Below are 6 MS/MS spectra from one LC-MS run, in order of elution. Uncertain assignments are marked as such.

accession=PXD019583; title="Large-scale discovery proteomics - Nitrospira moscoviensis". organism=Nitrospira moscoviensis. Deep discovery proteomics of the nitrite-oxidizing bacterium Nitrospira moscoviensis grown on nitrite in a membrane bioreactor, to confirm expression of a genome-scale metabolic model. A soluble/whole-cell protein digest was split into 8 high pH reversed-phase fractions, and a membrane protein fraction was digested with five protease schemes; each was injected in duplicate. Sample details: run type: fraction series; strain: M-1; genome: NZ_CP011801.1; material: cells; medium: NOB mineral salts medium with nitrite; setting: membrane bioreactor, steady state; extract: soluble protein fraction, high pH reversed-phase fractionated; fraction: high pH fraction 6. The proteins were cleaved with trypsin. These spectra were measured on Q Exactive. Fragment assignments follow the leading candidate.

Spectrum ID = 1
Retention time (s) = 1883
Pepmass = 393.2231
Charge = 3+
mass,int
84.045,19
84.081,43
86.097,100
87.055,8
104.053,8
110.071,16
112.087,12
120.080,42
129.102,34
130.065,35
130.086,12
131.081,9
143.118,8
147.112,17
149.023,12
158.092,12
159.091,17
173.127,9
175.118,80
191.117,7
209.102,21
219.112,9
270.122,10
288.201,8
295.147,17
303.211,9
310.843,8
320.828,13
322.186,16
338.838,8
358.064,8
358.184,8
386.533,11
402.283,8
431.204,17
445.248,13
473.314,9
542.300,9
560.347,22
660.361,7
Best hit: none found

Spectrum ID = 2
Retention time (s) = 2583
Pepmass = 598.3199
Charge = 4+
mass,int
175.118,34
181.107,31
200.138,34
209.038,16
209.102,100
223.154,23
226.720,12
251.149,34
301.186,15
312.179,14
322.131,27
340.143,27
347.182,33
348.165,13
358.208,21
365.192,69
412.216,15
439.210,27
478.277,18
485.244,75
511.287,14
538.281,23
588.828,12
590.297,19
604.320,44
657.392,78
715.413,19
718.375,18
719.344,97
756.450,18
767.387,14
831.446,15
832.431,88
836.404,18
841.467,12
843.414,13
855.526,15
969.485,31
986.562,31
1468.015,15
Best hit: unidentified

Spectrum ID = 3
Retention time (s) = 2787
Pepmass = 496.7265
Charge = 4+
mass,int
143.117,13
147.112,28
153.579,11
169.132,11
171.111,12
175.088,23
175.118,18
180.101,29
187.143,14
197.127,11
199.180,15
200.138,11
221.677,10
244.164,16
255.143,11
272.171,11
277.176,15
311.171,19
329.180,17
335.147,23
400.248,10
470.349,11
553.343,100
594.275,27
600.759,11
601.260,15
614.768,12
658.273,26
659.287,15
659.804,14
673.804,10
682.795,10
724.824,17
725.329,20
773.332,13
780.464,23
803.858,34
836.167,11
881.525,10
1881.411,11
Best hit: no reliable match

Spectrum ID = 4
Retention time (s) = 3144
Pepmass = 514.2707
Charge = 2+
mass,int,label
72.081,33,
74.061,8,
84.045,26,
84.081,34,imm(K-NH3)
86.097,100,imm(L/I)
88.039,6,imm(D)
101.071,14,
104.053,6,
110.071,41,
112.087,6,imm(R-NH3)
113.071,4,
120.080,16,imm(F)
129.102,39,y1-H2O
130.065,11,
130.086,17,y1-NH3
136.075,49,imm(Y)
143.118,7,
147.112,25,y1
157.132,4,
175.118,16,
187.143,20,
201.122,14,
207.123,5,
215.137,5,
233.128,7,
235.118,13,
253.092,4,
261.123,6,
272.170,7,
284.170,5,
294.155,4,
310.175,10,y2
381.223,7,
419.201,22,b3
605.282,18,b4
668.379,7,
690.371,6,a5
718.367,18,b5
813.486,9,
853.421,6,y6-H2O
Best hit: RFDWLYK
Confidence: likely, 75%

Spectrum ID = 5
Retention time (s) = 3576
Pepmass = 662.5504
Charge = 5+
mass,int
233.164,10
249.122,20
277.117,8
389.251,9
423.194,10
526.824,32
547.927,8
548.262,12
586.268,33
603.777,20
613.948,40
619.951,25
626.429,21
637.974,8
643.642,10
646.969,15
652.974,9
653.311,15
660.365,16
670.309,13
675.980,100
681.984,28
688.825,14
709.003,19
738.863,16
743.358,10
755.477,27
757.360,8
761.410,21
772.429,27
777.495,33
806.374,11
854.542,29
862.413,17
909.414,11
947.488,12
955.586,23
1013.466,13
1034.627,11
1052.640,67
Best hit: no reliable match

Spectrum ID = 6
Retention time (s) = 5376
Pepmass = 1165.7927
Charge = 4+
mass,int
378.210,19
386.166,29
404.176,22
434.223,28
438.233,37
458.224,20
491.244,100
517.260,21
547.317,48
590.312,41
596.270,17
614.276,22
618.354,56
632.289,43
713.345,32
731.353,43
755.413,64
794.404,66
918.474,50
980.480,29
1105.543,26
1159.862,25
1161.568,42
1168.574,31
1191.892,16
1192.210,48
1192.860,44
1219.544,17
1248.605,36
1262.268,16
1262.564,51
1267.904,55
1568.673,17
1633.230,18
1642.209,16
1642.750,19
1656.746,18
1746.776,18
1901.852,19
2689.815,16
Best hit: no reliable match